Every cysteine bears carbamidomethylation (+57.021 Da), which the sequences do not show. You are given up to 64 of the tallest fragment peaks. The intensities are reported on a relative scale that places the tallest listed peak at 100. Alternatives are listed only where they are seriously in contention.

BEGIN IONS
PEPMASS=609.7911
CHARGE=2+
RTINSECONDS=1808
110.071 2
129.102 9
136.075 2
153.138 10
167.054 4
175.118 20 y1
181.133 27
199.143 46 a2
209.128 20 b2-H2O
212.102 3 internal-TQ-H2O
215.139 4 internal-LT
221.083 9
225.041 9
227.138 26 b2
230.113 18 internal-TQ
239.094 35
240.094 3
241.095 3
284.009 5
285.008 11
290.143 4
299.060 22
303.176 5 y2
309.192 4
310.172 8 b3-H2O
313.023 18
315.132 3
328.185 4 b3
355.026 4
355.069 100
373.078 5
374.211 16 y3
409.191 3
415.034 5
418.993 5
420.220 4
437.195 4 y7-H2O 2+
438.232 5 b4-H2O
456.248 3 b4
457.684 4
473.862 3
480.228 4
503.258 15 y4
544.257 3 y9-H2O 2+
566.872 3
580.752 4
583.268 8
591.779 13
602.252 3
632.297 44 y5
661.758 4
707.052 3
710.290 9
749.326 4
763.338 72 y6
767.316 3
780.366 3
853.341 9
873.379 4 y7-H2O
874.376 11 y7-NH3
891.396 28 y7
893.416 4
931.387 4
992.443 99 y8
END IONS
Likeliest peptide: [Acetyl]-ALTQMEEAQR (prob. 99%)
Elemental formula: C49H83N15O19S; Calculated monoisotopic mass: 1217.5710 Da; Error: -2.8 ppm; Matched intensity: 54%; Cleavages seen: 8 of 9; Protein: Outer kinetochore KNL1 complex subunit ZWINT (ZWINT, O95229); Protein positions: 117-126; Order not fixed by the main ion series: A1-L2

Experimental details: Biological source: Homo sapiens. For digestion, trypsin was used. The method of fragmentation was HCD.